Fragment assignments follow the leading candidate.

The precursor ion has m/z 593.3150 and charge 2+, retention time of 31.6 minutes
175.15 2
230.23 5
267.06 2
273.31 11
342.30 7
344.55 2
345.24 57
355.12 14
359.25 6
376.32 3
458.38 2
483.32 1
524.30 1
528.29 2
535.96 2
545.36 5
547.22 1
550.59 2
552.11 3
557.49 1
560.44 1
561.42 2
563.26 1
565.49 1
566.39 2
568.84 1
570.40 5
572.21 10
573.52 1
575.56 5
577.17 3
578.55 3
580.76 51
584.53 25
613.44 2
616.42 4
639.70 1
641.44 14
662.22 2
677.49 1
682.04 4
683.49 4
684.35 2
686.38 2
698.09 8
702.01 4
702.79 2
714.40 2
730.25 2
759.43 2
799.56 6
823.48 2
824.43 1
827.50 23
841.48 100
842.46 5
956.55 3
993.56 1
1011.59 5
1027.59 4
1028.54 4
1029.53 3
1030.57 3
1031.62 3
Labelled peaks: y7 (841.48), b1 (345.24), prec-H2O++ (584.53), b5 (827.50), b4 (641.44), y4++ (273.31), y3-NH3 (342.30), a5 (799.56), y3 (359.25), b3 (570.40), y7 isotope (842.46), b7 (1011.59), y4 (545.36), y5 (616.42), a4 (613.44), y7-H2O (823.48)
What it could be:
- [TMT6plex]-DPQAWPSR - 99%
Mods: a TMT 6/10/11-plex tag on the N-terminus
Formula: C50[13C]4H81N14[15N]O15
Calculated mass: 1184.6141 Da
Matched intensity: 60%
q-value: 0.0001
Protein match: Necdin (NDN, Q99608)
Location: 286-293
Organism: Homo sapiens
Measured neutral mass: 1184.615 Da

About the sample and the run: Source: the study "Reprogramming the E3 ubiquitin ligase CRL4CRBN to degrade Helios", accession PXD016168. This sample is of Homo sapiens origin. Recorded for this sample: run type: fraction series; strain: Jurkat; material: cells; health: T-cell acute lymphoblastic leukemia cell line; time: 4 hours; tmt channels: vehicle (DMSO) x3, ALV1 1 µM, ALV2 1 µM; fraction: 11. The proteins underwent trypsin digestion. The measurements used Orbitrap Fusion Lumos as the mass spectrometer and CID for fragmentation. Expect fragment mass errors of up to 0.5 m/z.